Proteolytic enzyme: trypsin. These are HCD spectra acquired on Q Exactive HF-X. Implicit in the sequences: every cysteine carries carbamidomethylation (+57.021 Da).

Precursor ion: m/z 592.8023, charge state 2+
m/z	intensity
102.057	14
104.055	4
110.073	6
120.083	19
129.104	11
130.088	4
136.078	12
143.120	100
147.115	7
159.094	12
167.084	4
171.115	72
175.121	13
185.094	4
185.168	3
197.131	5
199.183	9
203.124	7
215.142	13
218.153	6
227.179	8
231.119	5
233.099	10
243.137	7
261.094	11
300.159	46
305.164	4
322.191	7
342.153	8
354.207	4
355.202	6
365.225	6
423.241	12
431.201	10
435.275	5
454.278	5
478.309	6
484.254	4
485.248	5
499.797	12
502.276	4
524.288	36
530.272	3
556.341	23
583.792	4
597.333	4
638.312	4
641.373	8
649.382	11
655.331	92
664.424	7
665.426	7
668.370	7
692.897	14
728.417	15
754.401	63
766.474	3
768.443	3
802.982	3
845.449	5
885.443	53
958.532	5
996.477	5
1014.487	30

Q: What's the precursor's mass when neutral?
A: 1183.590 Da, found by subtracting 1.00728 from the m/z and multiplying the difference by 2.

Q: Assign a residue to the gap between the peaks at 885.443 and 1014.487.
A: Here the gap is 129.044, a match for glutamate (E) with its residue mass of 129.043.

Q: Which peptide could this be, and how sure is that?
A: GLEMVMTTFR
How sure: 0.99

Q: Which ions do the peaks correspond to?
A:
a(2) 143.120
y(5) 655.331
b(2) 171.115
y(6) 754.401
y(7) 885.443
b(3) 300.159
y(4) 524.288
y(8) 1014.487
imm. F 120.083
imm. E 102.057
y(1) 175.121
int. LE-CO 215.142
y(3) 423.241
int. EM 261.094
int. MT 233.099
b(4) 431.201
y(2) 322.191
int. LE 243.137
int. MV-CO 203.124
y(8)-H2O 996.477
int. MV 231.119
imm. M 104.055
a(5) 502.276
y(2)-NH3 305.164
precursor-H2O++ 583.792
b(5) 530.272

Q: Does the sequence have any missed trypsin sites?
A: No.

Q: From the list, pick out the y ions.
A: y1, y2, y3, y4, y5, y6, y7 and y8.

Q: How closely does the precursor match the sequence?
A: The mass error is +14.4 ppm, as the calculated m/z is 592.7938.

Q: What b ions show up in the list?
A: b2, b3, b4 and b5.